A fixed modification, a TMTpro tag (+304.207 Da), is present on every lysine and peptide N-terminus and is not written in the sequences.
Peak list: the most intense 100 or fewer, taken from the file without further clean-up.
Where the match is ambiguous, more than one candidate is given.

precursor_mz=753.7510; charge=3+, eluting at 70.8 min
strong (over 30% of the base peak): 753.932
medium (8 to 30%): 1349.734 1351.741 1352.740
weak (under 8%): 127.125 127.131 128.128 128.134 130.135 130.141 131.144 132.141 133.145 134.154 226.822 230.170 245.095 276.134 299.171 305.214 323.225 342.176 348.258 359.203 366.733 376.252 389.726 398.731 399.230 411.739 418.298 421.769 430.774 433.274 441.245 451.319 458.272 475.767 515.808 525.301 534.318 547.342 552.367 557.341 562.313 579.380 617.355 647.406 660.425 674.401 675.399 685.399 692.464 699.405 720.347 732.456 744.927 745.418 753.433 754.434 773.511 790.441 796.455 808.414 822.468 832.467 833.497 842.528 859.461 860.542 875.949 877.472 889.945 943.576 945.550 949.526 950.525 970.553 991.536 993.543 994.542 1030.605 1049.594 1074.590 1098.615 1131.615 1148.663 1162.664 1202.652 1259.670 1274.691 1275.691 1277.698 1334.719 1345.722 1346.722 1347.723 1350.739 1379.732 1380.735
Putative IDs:
#1 LEILSTSNAETPM(ox)TK (99%)
Molecular formula: C85[13C]14H169N19[15N]4O33S | Monoisotopic mass: 2258.2325 Da | Error: -0.6 ppm | Matched intensity: 23% | Backbone bonds with an ion: 10 of 14 | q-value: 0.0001 | Protein: Superoxide dismutase (B9G79_07175, A0A1Z3N7C8) | Location: 134-148 | Observed mass: 2258.231 Da
Fragment annotation: 127.125: tag reporter | 127.131: tag reporter | 128.128: tag reporter | 128.134: tag reporter | 130.135: tag reporter | 130.141: tag reporter | 131.144: tag reporter | 132.141: tag reporter | 133.145: tag reporter | 134.154: tag reporter | 305.214: whole tag | 366.733: y4-CH4SO^2 | 389.726: y4-H2O^2 | 398.731: y4^2 | 399.230: y4^2 M+1 | 418.298: b1 | 451.319: y1 | 547.342: b2 | 552.367: y2 | 660.425: b3 | 699.405: y3 | 732.456: y4-CH4SO | 773.511: b4 | 796.455: y4 | 842.528: b5-H2O | 860.542: b5 | 943.576: b6-H2O | 1030.605: b7-H2O | 1162.664: b8 | 1345.722: b10-NH3 | 1346.722: b10-NH3 M+1
Likely co-fragmented peptide: AGEIFQVVPSR/2 at m/z 753.93, with 359.203: y3 | 433.274: b2 | 458.272: y4 | 557.341: y5 | 562.313: b3 | 675.399: b4 | 685.399: y6 | 822.468: b5 | 832.467: y7 | 945.550: y8 | 950.525: b6 | 1049.594: b7 | 1074.590: y9 | 1131.615: y10 | 1148.663: b8

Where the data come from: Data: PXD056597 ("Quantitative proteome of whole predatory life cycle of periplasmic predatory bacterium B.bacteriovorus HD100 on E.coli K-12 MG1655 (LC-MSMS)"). Sampled organism(s): Bdellovibrio bacteriovorus HD100. The sample: strain: HD100 and K-12 MG1655; material: cell pellet; genotype: wild type; medium: Ca/HEPES buffer. Proteins were proteolysed with trypsin. The mass spectrometer was Orbitrap Fusion Lumos.